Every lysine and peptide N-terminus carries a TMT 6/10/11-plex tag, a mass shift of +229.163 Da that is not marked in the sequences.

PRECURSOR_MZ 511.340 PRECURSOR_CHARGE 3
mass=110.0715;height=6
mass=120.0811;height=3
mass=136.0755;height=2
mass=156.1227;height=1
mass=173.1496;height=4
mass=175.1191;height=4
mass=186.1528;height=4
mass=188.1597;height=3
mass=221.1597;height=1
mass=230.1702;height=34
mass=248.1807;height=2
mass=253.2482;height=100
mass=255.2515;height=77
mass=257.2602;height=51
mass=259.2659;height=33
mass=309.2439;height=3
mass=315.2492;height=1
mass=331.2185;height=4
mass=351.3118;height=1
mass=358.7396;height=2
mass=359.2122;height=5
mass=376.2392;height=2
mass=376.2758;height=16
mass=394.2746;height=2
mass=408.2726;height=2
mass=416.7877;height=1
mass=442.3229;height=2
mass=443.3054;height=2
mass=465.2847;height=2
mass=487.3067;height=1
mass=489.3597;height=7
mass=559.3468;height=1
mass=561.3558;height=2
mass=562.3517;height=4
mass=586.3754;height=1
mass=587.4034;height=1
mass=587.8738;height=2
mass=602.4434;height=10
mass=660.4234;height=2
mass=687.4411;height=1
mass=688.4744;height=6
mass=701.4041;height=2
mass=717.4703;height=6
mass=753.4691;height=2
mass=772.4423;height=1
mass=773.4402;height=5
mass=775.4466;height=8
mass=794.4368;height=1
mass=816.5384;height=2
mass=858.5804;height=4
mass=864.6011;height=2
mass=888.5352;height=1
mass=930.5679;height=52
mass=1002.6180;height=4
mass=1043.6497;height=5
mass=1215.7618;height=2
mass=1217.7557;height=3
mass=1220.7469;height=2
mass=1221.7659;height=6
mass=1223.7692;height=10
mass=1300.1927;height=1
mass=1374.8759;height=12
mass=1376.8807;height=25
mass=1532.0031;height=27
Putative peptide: EKVDLLK
Conf.: near certain, 99%
Modifications: only the fixed ones
Chemical formula: C62[13C]12H129N12[15N]3O18
Stretches of unproven order: none
Assigned peaks: 230.17 = tag ion | 331.22 = a1 | 358.74 = b2++ | 359.21 = b1 | 376.28 = y1 | 408.27 = b3++ | 489.36 = y2 | 587.40 = y6++ | 602.44 = y3 | 688.47 = a2 | 717.47 = y4 | 816.54 = y5 | 930.57 = b4 | 1043.65 = b5 | 1532.00 = p

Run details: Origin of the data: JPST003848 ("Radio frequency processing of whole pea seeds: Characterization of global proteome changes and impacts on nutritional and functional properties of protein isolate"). The sample material stems from Lathyrus oleraceus subsp. oleraceus. Sample conditions: material: seed protein isolate. The digestion used trypsin. Recorded on Q Exactive.